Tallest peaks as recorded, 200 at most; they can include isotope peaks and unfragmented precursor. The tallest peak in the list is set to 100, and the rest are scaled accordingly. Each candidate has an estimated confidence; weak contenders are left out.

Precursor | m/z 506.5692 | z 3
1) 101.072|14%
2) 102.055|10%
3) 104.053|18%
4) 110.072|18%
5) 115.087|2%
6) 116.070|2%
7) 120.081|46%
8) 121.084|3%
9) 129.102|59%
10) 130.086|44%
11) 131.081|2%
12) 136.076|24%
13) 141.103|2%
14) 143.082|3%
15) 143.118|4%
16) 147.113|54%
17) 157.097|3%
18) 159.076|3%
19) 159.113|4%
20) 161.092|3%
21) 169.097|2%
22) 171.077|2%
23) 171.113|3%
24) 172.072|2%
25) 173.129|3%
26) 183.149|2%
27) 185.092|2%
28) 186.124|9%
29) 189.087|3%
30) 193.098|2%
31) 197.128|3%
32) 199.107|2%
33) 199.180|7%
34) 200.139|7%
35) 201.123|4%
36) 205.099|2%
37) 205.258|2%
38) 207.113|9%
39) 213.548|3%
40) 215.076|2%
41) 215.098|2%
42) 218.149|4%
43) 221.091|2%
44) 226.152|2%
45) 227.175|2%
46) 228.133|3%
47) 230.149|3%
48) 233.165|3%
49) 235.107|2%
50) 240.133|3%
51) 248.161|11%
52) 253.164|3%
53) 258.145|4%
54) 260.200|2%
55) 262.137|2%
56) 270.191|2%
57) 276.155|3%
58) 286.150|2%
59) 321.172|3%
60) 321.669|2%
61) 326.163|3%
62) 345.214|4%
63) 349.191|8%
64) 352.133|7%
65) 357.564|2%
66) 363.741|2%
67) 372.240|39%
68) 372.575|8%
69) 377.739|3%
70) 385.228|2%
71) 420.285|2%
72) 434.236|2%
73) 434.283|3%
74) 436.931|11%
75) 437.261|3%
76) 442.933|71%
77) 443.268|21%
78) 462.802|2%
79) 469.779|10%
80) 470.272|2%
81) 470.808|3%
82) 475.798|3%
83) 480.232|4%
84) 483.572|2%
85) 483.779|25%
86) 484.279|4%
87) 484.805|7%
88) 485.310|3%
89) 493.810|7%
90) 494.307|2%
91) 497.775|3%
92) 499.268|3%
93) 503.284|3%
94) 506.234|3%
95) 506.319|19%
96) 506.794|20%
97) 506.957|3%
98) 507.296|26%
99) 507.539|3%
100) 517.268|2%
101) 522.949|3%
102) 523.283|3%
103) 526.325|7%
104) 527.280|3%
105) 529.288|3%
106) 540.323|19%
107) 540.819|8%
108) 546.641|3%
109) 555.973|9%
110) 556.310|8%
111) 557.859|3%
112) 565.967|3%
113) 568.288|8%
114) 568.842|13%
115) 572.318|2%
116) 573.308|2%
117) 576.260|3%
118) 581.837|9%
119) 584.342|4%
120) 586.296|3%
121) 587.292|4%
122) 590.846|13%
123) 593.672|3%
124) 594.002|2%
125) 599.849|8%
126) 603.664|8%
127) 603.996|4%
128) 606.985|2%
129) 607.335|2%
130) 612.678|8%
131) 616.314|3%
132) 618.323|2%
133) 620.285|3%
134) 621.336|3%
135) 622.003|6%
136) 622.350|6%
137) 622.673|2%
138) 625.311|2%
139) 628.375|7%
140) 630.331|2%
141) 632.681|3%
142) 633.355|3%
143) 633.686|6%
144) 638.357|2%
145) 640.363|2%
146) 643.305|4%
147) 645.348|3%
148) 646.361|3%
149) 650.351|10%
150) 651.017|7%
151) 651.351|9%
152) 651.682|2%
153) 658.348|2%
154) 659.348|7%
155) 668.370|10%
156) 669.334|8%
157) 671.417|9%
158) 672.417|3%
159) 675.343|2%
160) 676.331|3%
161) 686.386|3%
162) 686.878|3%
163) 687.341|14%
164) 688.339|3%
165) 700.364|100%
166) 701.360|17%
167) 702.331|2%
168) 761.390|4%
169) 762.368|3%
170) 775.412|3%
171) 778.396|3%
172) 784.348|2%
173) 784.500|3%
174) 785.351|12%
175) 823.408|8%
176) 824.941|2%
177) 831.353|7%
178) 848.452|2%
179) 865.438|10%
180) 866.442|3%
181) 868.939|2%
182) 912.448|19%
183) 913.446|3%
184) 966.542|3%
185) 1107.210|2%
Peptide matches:
- LRDNSTMGYMMAK - 0.99
PTMs: none
Molecular formula: C62H104N18O20S3
Monoisotopic mass: 1516.6836 Da
Error: +1.4 ppm
Matched intensity: 22%
Bonds covered: 8 of 12
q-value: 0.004
Source protein: Heat shock protein HSP 90-beta (Hsp90ab1, P11499)
Residues: 611-623
Taxon: Mus musculus
Termini: one end was not made by the enzyme
Order not shown by the fragments: L1-R2, D3-N4, M7-Y9
Fragment matches:
- 147.11: y1
- 218.15: y2
- 349.19: y3
- 480.23: y4
- 831.35: y7
- 270.19: b2
- 499.27: b4
- 586.30: b5
- 687.34: b6
- 129.10: y1-H2O
- 130.09: y1-NH3
- 200.14: y2-H2O
- 201.12: y2-NH3
- 253.16: b2-NH3
- 568.29: b5-H2O
- 669.33: b6-H2O
- 576.26: b10-H2O++
- 659.35: a6
- 352.13: int MGY
- 104.05: imm M
- 136.08: imm Y
- 688.34: b6 isotope

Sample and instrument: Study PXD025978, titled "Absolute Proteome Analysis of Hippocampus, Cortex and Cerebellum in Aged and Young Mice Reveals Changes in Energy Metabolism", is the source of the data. Species: Mus musculus. Experimental condition: strain: C57BL/10J; extract: SDS lysate, MED FASP LysC and trypsin digest. Digestion: trypsin. Measured on Q Exactive HF (HCD).